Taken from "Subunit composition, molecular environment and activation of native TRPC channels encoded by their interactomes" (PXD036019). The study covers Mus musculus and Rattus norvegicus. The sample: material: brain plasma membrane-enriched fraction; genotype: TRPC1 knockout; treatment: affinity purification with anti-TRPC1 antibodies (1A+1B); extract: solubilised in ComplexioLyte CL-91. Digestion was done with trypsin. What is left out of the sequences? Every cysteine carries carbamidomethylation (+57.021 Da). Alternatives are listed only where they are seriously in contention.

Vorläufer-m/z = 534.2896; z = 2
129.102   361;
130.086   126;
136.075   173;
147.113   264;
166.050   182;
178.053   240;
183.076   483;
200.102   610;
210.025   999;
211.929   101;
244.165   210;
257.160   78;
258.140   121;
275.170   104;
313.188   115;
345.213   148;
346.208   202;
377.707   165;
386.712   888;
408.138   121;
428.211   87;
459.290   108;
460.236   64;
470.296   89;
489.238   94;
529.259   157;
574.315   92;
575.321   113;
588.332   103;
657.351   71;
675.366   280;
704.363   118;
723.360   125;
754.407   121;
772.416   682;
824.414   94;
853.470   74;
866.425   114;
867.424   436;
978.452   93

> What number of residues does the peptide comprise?
The peptide has 10 residues.

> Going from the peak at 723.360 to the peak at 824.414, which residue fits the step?
A difference of 101.054 is observed; it matches threonine (T), residue mass 101.048.

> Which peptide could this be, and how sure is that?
{"[Gln->pyro-Glu]-QALPSKDTPK": "near certain, 99%"}

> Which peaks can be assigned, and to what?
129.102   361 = y1-H2O;
130.086   126 = y1-NH3;
136.075   173 = n/a;
147.113   264 = y1;
166.050   182 = b2-NH3;
178.053   240 = n/a;
183.076   483 = b2;
200.102   610 = n/a;
210.025   999 = n/a;
211.929   101 = n/a;
244.165   210 = y2;
257.160   78 = n/a;
258.140   121 = n/a;
275.170   104 = n/a;
313.188   115 = internal PSK;
345.213   148 = y3;
346.208   202 = n/a;
377.707   165 = y7-H2O²⁺;
386.712   888 = y7²⁺;
408.138   121 = n/a;
428.211   87 = internal PSKD;
459.290   108 = n/a;
460.236   64 = y4;
470.296   89 = n/a;
489.238   94 = n/a;
529.259   157 = internal PSKDT;
574.315   92 = n/a;
575.321   113 = n/a;
588.332   103 = y5;
657.351   71 = y6-H2O;
675.366   280 = y6;
704.363   118 = n/a;
723.360   125 = b7;
754.407   121 = y7-H2O;
772.416   682 = y7;
824.414   94 = b8;
853.470   74 = n/a;
866.425   114 = n/a;
867.424   436 = n/a;
978.452   93 = n/a
Likely co-fragmented peptide: AQYEDIAQK (2+, m/z 533.26): b2 200.102, y2 275.170, y3 346.208, y4 459.290, y5 574.315, y7 866.425